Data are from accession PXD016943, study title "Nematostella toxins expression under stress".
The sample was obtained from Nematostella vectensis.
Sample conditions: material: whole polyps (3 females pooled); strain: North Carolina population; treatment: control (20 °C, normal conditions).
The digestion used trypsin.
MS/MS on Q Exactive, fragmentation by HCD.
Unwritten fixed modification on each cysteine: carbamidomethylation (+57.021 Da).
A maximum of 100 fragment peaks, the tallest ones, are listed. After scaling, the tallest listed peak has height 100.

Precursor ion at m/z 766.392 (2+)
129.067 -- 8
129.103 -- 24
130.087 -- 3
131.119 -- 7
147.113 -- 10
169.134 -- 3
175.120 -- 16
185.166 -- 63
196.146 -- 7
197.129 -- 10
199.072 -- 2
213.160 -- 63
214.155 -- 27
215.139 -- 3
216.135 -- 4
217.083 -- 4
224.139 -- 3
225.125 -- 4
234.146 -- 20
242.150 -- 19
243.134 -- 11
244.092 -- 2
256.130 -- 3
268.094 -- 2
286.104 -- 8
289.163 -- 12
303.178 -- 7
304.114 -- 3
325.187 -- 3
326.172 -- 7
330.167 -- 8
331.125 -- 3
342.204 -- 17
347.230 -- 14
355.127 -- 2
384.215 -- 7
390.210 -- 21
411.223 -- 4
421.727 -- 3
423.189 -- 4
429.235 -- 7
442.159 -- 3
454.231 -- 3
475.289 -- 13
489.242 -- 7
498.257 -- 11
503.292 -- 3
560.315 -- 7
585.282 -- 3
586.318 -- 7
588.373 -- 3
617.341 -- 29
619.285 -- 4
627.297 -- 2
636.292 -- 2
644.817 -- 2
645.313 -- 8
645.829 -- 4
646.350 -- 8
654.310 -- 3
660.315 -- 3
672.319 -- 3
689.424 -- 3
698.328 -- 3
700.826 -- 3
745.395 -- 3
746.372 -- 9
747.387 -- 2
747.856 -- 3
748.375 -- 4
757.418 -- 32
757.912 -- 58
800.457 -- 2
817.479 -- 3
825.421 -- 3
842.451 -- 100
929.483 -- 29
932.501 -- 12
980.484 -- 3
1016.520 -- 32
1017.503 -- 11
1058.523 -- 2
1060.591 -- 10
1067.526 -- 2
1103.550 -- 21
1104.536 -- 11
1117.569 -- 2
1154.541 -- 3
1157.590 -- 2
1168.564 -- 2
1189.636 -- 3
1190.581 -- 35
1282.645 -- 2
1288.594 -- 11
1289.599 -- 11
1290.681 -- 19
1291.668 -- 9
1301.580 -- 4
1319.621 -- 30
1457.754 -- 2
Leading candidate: VLESSSSPQGGLSQR
Chance of being right: 0.99
PTMs: none
Chemical formula: C62H106N20O25
Intensity explained: 52%
Bonds covered: 13 of 14
Protein: Dynactin subunit 2 (NEMVEDRAFT_v1g242304, A7S251)
Residues: 161-175
Observed mass: 1530.769 Da
Stretches of unproven order: V1-L2
Fragment ions:
175.120,y1
303.178,y2
390.210,y3
503.292,y4
560.315,y5
617.341,y6
745.395,y7
842.451,y8
421.727,y8++
929.483,y9
1016.520,y10
1103.550,y11
1190.581,y12
1319.621,y13
660.315,y13++
213.160,b2
342.204,b3
429.235,b4
825.421,y8-NH3
411.223,b4-H2O
498.257,b5-H2O
585.282,b6-H2O
672.319,b7-H2O
185.166,a2
199.072,internal ES-H2O
215.139,internal LE-CO
217.083,internal ES
225.125,internal LE-H2O
243.134,internal LE
286.104,internal ESS-H2O
304.114,internal ESS
330.167,internal LES